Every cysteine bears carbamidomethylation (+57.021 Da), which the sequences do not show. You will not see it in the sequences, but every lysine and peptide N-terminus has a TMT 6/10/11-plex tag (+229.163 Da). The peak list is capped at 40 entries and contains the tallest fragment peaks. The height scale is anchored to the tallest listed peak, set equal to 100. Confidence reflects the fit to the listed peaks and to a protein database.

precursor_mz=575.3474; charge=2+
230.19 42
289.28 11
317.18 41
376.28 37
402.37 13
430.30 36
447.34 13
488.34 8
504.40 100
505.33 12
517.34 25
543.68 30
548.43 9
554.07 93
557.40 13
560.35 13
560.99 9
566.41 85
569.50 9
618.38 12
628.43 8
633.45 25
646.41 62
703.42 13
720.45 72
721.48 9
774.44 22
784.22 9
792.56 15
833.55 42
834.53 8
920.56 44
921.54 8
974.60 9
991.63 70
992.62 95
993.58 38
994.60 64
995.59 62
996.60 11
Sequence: SLSEGAK (firm, 99%)
Mods: only the fixed ones
Elemental formula: C44[13C]8H90N10[15N]2O16
Backbone bonds with an ion: 6 of 6
From protein: Rootletin (Crocc, Q8CJ40)
Fragment assignments: y1 (376.28), y2 (447.34), y3 (504.40), y4 (633.45), y5 (720.45), y6 (833.55), b2 (430.30), b3 (517.34), b4 (646.41), b5 (703.42), b6 (774.44), b4-H2O (628.43), a1 (289.28), a2 (402.37), a4 (618.38), b1 or y4^2 (317.18), parent-H2O^2 (566.41), y3 iso1 (505.33), y5 iso1 (721.48), y6 iso1 (834.53)

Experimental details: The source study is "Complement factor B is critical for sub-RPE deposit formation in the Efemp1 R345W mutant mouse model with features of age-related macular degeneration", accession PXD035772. The sample material stems from Mus musculus. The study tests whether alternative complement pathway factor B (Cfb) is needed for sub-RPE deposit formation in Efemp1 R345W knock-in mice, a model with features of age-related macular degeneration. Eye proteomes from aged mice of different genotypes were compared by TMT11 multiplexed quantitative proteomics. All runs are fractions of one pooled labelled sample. Protease for the digest: trypsin. Instrument used: Orbitrap Fusion Lumos. Fragmentation used: CID. Expect fragment mass errors of up to 0.5 m/z.